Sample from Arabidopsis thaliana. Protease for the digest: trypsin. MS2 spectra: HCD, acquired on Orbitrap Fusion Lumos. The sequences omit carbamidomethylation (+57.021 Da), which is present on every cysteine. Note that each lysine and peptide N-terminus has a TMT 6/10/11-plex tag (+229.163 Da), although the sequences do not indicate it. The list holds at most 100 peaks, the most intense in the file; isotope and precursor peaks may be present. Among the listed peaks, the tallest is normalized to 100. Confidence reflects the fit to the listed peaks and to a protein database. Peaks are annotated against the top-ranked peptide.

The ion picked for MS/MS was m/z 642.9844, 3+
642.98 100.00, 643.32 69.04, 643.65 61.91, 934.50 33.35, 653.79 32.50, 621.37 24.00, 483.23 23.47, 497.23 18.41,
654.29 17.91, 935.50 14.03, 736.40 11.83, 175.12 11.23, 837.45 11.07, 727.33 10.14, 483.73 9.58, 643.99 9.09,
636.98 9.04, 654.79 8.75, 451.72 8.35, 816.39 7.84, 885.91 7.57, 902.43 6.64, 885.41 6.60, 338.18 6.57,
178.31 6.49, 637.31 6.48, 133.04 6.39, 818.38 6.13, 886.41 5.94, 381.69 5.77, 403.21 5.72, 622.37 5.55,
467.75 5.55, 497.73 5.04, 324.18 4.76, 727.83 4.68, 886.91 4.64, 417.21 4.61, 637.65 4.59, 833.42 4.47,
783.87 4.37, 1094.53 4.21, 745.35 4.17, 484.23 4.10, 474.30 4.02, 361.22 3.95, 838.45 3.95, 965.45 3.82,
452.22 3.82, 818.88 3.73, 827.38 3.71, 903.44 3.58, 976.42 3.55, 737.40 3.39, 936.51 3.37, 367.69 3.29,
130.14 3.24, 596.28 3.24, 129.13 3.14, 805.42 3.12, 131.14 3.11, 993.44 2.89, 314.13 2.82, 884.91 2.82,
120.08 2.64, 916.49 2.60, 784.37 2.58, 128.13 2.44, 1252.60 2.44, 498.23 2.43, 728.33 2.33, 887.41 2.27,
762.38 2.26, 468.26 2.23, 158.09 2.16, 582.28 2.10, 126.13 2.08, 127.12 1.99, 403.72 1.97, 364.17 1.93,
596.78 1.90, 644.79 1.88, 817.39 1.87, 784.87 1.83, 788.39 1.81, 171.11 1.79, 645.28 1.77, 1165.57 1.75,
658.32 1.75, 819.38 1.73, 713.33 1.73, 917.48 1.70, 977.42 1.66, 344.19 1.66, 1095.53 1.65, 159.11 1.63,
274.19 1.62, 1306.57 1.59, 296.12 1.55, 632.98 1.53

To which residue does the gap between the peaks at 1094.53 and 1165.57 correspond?
The peaks are 71.04 apart, matching alanine (A) with residue mass 71.04.

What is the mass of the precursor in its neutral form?
Neutral mass: 1925.931 Da; formula: (m/z − 1.00728) × 3.

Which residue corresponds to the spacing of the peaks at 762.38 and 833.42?
Between the peaks lies a gap of 71.04, matching alanine (A), for which the residue mass is 71.04.

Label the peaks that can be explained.
y1 +R: 175.12
y2 +V: 274.19
y3 +S: 361.22
y4 +L: 474.30
y5 +F: 621.37
y6 +D: 736.40
y7 +T: 837.45
y8 +P: 934.50
y8^2: 467.75
y9 +C: 1094.53
y10 +A: 1165.57
y11 +S: 1252.60
b3^2 +RCE: 338.18
b4 +S: 762.38
b4^2: 381.69
b5 +A: 833.42
b5^2: 417.21
b6 +C: 993.44
b6^2: 497.23
b8^2 +PT: 596.28
b9 +D: 1306.57
b9^2: 653.79
b10^2 +F: 727.33
b11^2 +L: 783.87
b12^2 +S: 827.38
y1-NH3: 158.09
y3-NH3: 344.19
y8-H2O: 916.49
b3-NH3: 658.32
b4-NH3: 745.35
b5-NH3: 816.39
b6-NH3: 976.42
b9-H2O^2: 644.79
b12-H2O^2: 818.38
a5: 805.42
a6: 965.45
precursor-H2O^3: 636.98
precursor^3: 642.98
int(PTD-H2O): 296.12
int(PTD): 314.13
imm(F): 120.08
imm(C(cam)): 133.04
reporter ion: 126.13
reporter ion: 127.12
reporter ion: 128.13
reporter ion: 129.13
reporter ion: 130.14
reporter ion: 131.14
y8^2 isotope: 468.26
b6^2 isotope: 497.73
b6^2 2nd isotope: 498.23
b8^2 isotope: 596.78
y5 isotope: 622.37
precursor-H2O^3 isotope: 637.31
precursor-H2O^3 2nd isotope: 637.65
precursor^3 isotope: 643.32
precursor^3 2nd isotope: 643.65
precursor^3 3rd isotope: 643.99
b9-H2O^2 isotope: 645.28
b9^2 isotope: 654.29
b9^2 2nd isotope: 654.79
b10^2 isotope: 727.83
b10^2 2nd isotope: 728.33
y6 isotope: 737.40
b11^2 isotope: 784.37
b11^2 2nd isotope: 784.87
b5-NH3 isotope: 817.39
b12-H2O^2 isotope: 818.88
b12-H2O^2 2nd isotope: 819.38
y7 isotope: 838.45
y8 isotope: 935.50
y8 2nd isotope: 936.51
b6-NH3 isotope: 977.42
y9 isotope: 1095.53

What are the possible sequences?
RCESACPTDFLSVR [0.99]

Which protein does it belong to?
Photosystem I iron-sulfur center (psaC, P62090), residues 53 to 66.